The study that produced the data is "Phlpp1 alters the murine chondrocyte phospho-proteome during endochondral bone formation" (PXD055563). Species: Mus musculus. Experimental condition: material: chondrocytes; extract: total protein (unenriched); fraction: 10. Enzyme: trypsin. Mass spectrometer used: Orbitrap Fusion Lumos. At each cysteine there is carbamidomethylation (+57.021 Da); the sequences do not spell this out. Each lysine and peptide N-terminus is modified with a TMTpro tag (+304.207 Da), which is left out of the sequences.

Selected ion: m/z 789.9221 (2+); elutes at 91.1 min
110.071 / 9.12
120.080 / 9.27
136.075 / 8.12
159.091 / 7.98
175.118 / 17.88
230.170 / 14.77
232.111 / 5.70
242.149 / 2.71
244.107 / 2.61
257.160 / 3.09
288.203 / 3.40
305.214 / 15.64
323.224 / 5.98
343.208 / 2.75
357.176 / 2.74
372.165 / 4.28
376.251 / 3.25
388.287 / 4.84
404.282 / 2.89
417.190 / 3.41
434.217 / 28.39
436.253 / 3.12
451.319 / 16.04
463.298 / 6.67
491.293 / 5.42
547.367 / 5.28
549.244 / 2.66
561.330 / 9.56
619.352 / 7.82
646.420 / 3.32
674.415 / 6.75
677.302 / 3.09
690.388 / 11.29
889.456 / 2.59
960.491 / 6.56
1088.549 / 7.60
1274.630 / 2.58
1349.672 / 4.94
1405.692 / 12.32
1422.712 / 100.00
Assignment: WQAVLQDCVR (almost certain)
Modifications: only the fixed ones
Mass error: -0.8 ppm
Source protein: Protein Niban 2 (Niban2, Q8R1F1)
Position in protein: 183-192
Taxon: Mus musculus
Marked peaks: 175.118 (y1), 434.217 (y3), 549.244 (y4), 677.302 (y5), 889.456 (y7), 960.491 (y8), 1088.549 (y9), 491.293 (b1), 619.352 (b2), 690.388 (b3), 257.160 (y2-NH3), 417.190 (y3-NH3), 463.298 (a1), 357.176 (internal LQD), 159.091 (imm. W), 305.214 (tag ion)